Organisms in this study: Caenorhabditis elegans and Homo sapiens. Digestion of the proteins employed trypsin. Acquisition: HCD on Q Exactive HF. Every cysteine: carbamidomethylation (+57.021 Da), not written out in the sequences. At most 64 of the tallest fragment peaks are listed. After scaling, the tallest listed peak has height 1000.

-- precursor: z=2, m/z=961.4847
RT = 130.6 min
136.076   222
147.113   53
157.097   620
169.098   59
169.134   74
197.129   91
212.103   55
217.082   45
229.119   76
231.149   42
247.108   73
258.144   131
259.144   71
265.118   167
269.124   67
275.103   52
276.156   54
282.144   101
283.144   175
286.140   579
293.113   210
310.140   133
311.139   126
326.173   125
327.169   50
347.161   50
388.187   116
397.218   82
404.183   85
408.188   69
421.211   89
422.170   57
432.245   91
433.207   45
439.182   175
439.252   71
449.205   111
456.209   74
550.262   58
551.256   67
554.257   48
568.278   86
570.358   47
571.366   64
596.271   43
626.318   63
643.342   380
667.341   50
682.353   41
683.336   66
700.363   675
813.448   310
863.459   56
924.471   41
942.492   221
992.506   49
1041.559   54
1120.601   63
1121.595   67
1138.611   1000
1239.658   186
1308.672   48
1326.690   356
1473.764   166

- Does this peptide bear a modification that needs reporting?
  Modifications to report: none.

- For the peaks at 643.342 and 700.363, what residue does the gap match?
  With a residue mass of 57.021, glycine (G) matches the gap of 57.021.

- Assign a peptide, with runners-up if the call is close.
  #1 GVEYFSTPVELGPNGVEK: 99%

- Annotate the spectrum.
  147.11	y_1
276.16	y_2
432.25	y_4
643.34	y_6
700.36	y_7
813.45	y_8
942.49	y_9
1041.56	y_10
1138.61	y_11
1239.66	y_12
1326.69	y_13
1473.76	y_14
157.10	b_2
286.14	b_3
449.21	b_4
596.27	b_5
626.32	y_6-NH3
682.35	y_7-H2O
683.34	y_7-NH3
924.47	y_9-H2O
1120.60	y_11-H2O
1121.60	y_11-NH3
1308.67	y_13-H2O
258.14	a_3
421.21	a_4
568.28	a_5
169.13	internal-PV-CO
197.13	internal-PV
212.10	internal-PN
229.12	internal-VE
265.12	internal-EY-CO
269.12	internal-GPN
275.10	internal-EY-H2O
283.14	internal-YF-CO
293.11	internal-EY
311.14	internal-YF
326.17	internal-PVE
433.21	internal-FSTP
136.08	imm Y

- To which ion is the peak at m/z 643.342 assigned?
  The peak at m/z 643.342 comes from y_6, that is, the last 6 residues (PNGVEK), charge 1+.

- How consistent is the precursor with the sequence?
  The calculated m/z is 961.4807, so the error is +4.1 ppm.